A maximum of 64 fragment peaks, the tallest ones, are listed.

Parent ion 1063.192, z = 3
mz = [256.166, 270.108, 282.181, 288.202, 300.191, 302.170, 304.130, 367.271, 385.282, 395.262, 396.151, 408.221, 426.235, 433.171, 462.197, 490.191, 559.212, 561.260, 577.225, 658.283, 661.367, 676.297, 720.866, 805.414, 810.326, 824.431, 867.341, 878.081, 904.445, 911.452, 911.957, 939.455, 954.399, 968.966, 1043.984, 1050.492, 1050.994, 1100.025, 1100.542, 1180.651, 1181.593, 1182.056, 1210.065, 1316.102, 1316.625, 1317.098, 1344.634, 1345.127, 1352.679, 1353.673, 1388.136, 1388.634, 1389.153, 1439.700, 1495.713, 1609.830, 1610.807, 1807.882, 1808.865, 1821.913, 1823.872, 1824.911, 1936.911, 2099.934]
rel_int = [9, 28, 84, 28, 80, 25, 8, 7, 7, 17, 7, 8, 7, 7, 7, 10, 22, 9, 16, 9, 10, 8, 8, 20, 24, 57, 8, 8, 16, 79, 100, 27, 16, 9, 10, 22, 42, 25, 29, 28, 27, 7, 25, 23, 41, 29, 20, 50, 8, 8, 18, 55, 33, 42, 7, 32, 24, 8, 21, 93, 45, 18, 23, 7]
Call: VVTISGPDGYIYDPDGVSGDKIDYMLELR
Probability correct: 99%
Other candidates: n/a
Theoretical neutral mass: 3186.5431 Da
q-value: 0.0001
Neutral mass: 3186.554 Da
Annotation: 270.11 -> internal-GPD, 282.18 -> b3-H2O, 288.20 -> y2, 300.19 -> b3, 302.17 -> internal-TIS, 395.26 -> b4-H2O, 433.17 -> internal-PDGY, 661.37 -> y5, 824.43 -> y6, 904.45 -> y16^2, 939.46 -> y7, 1100.03 -> y19^2, 1180.65 -> y9, 1210.07 -> y21^2, 1316.10 -> y23^2, 1344.63 -> y24^2, 1345.13 -> y24^2+i, 1352.68 -> y11, 1353.67 -> y11+i, 1388.14 -> y25^2, 1388.63 -> y25^2+i, 1439.70 -> y12, 1807.88 -> y16

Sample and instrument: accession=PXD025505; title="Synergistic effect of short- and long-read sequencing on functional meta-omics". The sample: organism: human gut metagenome; material: feces; clinical group: healthy; extract: protein fraction from sequential DNA/RNA/protein extraction, in-gel tryptic digest. The protease here was trypsin. The mass spectrometer used for acquisition was Q Exactive HF.